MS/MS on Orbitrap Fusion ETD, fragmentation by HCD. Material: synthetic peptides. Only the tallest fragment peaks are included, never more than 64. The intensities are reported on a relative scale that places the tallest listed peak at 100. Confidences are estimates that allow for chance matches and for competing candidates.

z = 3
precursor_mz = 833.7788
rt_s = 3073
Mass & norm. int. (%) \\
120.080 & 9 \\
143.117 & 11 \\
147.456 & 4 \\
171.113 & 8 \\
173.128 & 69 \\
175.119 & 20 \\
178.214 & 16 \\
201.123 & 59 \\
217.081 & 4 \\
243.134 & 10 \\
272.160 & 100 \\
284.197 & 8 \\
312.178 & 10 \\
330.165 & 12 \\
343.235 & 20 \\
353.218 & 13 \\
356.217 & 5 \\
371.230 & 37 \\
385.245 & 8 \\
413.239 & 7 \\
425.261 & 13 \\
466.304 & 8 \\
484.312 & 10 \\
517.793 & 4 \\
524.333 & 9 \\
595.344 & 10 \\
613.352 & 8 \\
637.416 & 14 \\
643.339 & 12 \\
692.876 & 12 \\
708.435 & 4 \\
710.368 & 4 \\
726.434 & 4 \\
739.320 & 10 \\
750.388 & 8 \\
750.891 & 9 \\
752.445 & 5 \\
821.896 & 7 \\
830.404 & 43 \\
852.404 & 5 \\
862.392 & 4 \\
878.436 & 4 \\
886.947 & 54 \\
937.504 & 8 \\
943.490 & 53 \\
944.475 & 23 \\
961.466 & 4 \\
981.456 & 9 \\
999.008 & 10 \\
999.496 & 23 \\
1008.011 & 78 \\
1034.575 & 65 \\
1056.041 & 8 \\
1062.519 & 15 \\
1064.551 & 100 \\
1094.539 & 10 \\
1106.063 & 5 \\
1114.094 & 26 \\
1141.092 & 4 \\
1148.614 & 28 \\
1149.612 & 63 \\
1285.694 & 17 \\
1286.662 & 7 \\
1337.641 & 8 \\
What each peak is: 175.119 (y1 +R), 312.178 (y2 +H), 425.261 (y3 +I), 524.333 (y4 +V), 637.416 (y5 +L), 752.445 (y6 +D), 1034.575 (y9 +PGQ), 517.793 (y9^2+), 1148.614 (y10 +N), 1285.694 (y11 +H), 643.339 (y11^2+), 692.876 (y12^2+ +V), 750.388 (y13^2+ +D), 830.404 (y14^2+ +C(cam)), 886.947 (y15^2+ +I), 943.490 (y16^2+ +L), 1008.011 (y17^2+ +E), 1064.551 (y18^2+ +L), 1114.094 (y19^2+ +V), 1149.612 (y20^2+ +A), 201.123 (b2 +SI), 272.160 (b3 +A), 371.230 (b4 +V), 484.312 (b5 +L), 613.352 (b6 +E), 726.434 (b7 +L), 821.896 (y14-NH3^2+), 878.436 (y15-NH3^2+), 999.008 (y17-H2O^2+), 999.496 (y17-NH3^2+), 1056.041 (y18-NH3^2+), 1141.092 (y20-NH3^2+), 353.218 (b4-H2O), 466.304 (b5-H2O), 595.344 (b6-H2O), 708.435 (b7-H2O), 173.128 (a2), 343.235 (a4), 143.117 (int AV-CO), 171.113 (int AV), 243.134 (int LE), 284.197 (int IAV), 356.217 (int LEL), 413.239 (int AVLE), 750.891 (y13^2+ M+1)
Leading candidate: SIAVLELIC(cam)DVHNPGQDLVIHR with an M+1 precursor
Reliability: highly likely, 90%
Lower-ranked matches: none in contention
Molecular formula: C109H180N32O33S
Intensity explained: 87%
Neutral mass: 2498.315 Da (M+1 peak)
Order taken from the database: S1-I2, P14-Q16